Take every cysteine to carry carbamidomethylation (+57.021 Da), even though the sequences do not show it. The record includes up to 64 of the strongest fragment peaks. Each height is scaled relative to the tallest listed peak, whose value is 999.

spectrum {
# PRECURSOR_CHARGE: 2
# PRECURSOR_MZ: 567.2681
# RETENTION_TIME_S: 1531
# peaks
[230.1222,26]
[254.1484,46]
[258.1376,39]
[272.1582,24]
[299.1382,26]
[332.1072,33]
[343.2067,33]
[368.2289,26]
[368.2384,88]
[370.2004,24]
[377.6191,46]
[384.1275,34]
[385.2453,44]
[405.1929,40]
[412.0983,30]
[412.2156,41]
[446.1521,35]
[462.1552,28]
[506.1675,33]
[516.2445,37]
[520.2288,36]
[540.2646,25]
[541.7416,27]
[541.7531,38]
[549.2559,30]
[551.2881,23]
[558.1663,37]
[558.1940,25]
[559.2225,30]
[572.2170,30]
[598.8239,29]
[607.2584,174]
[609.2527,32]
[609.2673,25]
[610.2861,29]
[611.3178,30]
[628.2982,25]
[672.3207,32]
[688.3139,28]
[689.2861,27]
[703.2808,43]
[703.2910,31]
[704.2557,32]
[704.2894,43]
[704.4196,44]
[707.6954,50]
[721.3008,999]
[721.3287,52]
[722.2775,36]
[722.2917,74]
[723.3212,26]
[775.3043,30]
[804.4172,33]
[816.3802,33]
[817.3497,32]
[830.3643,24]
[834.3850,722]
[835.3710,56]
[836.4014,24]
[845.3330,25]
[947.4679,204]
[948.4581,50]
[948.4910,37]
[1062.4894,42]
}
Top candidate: ADLLNSDEEK - confident
PTMs: none; Formula: C46H76N12O21; Precursor error: -2.8 ppm; Intensity explained: 55%; Backbone bonds with an ion: 6 of 9; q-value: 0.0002; Source protein: GTP-binding protein (NEF87_004439, A0ABY6I008); Residues: 141-150; Residues whose order the peaks leave open: D7-K10
Marked peaks: y_4 at 520.2288; y_5 at 607.2584; y_6 at 721.3008; y_7 at 834.3850; y_8 at 947.4679; y_9 at 1062.4894; y_6-H2O at 703.2910; y_7-H2O at 816.3802; a_3 at 272.1582; int SDE at 332.1072; int NSDE at 446.1521

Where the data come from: Source organism: Candidatus Lokiarchaeum ossiferum. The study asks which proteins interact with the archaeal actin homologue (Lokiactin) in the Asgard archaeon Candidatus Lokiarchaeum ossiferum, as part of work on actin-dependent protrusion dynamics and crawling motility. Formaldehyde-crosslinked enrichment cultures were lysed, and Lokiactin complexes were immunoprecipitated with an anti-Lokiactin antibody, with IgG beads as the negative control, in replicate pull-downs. Sample conditions: material: formaldehyde-crosslinked cell lysate; treatment: IgG beads (control); extract: immunoprecipitation, on-bead digest. The proteins were cleaved with trypsin. MS instrument: timsTOF HT.